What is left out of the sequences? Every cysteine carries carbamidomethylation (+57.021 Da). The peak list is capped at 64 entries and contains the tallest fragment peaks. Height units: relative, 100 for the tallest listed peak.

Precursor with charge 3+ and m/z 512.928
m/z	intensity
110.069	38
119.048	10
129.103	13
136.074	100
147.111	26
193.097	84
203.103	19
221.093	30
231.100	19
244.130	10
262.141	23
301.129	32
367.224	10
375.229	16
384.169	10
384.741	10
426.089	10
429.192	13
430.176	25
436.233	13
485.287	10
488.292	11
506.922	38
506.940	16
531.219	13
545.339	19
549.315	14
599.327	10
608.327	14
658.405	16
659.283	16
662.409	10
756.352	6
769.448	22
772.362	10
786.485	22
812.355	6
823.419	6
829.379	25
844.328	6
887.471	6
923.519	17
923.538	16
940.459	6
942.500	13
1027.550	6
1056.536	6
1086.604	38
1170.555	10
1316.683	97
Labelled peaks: 147.11 y1 +K, 262.14 y2 +D, 375.23 y3 +I, 545.34 y5 +GL, 658.41 y6 +L, 786.49 y7 +Q, 923.54 y8 +H, 1086.60 y9 +Y, 608.33 y10(2+) +E, 1316.68 y11 +T, 221.09 b2 +GY, 129.10 y1-H2O, 244.13 y2-H2O, 769.45 y7-NH3, 384.74 y7-H2O(2+), 599.33 y10-H2O(2+), 193.10 a2, 506.92 parent-H2O(3+), 203.10 int TE-CO, 231.10 int TE, 429.19 int YHQ, 430.18 int EYH, 436.23 int HQLG, 110.07 H immonium, 136.07 Y immonium
Best match: GYTEYHQLGLIDK - near certain, 99%
Modifications: none | Molecular formula: C70H105N17O22 | Theoretical neutral mass: 1535.7620 Da | Intensity explained: 72% | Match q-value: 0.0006 | Measured neutral mass: 1535.762 Da

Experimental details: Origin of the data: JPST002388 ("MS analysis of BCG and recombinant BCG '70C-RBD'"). Recorded for this sample: organism: Mycobacterium bovis BCG; medium: Sauton medium; extract: SDS-PAGE gel band, in-gel trypsin digest. Proteolytic enzyme: trypsin. Run on TripleTOF 5600.